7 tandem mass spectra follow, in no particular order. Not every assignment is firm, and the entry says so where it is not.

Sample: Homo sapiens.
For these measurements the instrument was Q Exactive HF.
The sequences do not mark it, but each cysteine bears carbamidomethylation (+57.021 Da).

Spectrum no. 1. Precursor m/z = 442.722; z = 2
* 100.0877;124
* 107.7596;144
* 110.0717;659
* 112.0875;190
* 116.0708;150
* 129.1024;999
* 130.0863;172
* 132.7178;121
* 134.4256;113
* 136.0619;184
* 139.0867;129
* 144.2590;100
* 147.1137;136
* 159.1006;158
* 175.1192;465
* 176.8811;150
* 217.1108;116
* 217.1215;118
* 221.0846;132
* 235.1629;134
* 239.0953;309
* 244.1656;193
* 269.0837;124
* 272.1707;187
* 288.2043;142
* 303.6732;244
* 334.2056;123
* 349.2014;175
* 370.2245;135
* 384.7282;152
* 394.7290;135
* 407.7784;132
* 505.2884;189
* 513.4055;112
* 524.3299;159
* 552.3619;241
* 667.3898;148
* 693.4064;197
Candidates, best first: unassigned

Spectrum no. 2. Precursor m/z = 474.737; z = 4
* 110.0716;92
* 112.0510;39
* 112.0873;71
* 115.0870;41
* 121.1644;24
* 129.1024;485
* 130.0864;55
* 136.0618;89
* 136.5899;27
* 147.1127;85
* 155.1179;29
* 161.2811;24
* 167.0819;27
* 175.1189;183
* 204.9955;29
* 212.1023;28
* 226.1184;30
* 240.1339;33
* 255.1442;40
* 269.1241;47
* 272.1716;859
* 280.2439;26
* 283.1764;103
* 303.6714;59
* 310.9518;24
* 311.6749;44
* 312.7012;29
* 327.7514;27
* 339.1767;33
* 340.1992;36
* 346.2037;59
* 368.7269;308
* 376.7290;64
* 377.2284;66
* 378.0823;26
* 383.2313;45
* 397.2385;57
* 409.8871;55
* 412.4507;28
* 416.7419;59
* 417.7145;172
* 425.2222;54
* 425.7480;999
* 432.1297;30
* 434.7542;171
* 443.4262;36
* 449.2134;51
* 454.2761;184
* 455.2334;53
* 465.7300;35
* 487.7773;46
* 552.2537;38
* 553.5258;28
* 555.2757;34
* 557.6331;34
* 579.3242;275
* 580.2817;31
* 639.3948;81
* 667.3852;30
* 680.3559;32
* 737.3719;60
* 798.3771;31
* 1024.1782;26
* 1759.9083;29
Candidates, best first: none found

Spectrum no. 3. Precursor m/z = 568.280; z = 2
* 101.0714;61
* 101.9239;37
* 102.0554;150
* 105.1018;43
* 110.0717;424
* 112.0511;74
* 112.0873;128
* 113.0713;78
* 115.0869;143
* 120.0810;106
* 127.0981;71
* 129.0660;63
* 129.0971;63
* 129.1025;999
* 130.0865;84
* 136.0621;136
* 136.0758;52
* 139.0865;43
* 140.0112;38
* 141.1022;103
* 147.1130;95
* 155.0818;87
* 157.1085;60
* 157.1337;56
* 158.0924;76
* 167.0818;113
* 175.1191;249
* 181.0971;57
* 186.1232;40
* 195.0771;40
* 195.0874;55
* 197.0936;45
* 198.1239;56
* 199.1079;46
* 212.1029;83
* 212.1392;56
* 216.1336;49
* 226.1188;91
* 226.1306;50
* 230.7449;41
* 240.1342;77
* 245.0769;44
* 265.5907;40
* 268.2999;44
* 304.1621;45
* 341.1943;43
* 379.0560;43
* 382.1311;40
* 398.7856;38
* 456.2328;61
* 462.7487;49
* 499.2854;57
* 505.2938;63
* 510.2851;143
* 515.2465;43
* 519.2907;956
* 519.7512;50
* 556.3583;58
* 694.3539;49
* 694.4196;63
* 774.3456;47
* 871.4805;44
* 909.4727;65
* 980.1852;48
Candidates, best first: unassigned

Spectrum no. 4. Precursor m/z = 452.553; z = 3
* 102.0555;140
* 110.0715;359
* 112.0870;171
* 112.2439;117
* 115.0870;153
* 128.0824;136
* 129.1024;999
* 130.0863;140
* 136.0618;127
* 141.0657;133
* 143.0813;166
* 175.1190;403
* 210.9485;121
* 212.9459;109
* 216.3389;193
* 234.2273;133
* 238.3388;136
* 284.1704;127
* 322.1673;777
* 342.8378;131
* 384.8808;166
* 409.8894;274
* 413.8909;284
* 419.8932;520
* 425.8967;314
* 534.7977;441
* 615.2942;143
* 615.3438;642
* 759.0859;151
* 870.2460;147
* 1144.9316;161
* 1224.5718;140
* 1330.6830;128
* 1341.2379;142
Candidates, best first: no confident match

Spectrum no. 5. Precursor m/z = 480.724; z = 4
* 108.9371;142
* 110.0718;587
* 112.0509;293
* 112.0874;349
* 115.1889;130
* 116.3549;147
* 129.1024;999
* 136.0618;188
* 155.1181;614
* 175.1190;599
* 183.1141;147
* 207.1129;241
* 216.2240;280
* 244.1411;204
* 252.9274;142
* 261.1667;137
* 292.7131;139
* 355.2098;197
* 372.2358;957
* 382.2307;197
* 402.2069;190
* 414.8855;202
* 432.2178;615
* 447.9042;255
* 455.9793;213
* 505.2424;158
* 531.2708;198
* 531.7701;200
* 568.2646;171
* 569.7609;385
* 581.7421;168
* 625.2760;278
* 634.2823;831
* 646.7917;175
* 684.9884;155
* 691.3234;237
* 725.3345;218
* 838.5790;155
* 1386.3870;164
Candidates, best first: unidentified

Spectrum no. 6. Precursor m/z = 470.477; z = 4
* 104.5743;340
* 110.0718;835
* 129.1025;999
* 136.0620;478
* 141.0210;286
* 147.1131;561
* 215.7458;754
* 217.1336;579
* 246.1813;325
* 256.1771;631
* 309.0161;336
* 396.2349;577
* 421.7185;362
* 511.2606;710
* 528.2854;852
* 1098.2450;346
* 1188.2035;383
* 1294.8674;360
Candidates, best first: unassigned

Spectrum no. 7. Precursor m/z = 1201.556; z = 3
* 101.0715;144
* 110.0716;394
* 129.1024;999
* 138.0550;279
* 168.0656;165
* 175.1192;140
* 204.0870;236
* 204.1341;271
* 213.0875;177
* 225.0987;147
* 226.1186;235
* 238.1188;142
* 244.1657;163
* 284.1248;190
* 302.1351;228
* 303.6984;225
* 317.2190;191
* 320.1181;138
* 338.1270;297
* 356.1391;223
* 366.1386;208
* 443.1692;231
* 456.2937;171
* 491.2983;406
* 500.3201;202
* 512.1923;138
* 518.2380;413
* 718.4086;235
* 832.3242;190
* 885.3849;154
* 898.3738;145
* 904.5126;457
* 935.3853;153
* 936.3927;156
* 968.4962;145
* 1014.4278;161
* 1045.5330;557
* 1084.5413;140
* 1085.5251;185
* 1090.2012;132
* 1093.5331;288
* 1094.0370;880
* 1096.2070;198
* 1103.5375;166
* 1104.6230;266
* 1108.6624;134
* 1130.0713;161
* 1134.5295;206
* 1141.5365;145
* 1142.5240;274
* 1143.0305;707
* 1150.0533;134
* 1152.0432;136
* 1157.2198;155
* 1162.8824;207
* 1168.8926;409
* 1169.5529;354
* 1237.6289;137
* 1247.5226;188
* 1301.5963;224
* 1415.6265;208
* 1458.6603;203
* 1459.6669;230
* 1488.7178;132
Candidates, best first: unknown